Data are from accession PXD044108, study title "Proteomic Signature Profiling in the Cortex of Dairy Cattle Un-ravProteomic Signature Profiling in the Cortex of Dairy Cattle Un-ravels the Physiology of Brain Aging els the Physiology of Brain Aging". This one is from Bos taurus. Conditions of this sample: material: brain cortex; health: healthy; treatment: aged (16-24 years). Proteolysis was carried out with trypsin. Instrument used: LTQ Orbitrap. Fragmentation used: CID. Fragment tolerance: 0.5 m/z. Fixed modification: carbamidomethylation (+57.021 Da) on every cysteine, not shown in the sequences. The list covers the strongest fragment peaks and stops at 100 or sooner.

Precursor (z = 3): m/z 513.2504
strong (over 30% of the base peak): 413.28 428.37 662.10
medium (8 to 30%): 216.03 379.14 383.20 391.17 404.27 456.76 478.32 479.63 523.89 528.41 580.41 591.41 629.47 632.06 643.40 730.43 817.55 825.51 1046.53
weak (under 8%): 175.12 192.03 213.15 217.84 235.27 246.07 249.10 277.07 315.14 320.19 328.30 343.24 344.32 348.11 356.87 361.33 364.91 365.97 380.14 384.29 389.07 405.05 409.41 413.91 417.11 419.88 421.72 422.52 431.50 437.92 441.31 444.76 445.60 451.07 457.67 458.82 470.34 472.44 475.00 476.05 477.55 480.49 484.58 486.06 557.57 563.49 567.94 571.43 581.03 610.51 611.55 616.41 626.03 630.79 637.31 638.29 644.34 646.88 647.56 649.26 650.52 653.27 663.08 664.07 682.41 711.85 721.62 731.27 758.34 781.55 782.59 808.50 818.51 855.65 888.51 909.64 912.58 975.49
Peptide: SKYLASASTMDHAR
Match confidence: good
Modified residues: none | Chemical formula: C64H104N20O22S | Precursor error: -4.0 ppm | Explained intensity: 35% | Backbone bonds with an ion: 10 of 13 | Taxon: Bos taurus | Order taken from the database: S1-K2, M10-D11, H12-A13
Assigned peaks: y12²⁺ 662.10, y11²⁺ 580.41, y3 383.20, y7 817.55, b3 379.14, y6 730.43, y5 629.47, b2 216.03, y10 1046.53, y10²⁺ 523.89, y7 13C 818.51, y9 975.49, b8 808.50, y6 13C 731.27, b5 563.49, y3 13C 384.29, b3 13C 380.14, y1 175.12, b9 909.64, b6 650.52, y8 888.51